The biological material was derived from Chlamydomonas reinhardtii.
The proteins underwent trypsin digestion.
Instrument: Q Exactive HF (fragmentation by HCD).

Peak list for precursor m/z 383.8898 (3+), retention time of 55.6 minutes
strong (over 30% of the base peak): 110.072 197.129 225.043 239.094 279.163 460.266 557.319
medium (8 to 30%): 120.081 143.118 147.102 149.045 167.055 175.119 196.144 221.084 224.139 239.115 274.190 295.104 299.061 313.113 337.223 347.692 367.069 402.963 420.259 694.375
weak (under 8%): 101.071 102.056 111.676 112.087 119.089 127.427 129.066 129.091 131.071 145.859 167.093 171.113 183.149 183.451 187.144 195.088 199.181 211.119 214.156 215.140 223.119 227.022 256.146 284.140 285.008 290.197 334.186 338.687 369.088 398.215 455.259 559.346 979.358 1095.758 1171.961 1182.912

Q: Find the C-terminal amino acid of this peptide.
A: R, arginine.

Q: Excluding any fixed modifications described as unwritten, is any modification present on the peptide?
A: None.

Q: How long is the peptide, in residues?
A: Its length is 9 residues.

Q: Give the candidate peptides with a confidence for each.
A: QLLTHPWVR
ID confidence: 99%

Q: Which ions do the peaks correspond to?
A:
  101.071 a1
  110.072 Imm-H
  112.087 Imm-R-17
  175.119 y1
  214.156 a2
  224.139 b2-18
  274.190 y2
  279.163 y4^2
  337.223 b3-18
  347.692 y5^2
  398.215 y6^2
  460.266 y3
  557.319 y4
  694.375 y5

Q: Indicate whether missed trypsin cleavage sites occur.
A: No missed cleavages.

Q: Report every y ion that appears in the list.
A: y1, y2, y3, y4, y5 and y6.

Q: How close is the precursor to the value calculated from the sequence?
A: Taking 383.8891 as the calculated m/z, the error equals +1.8 ppm.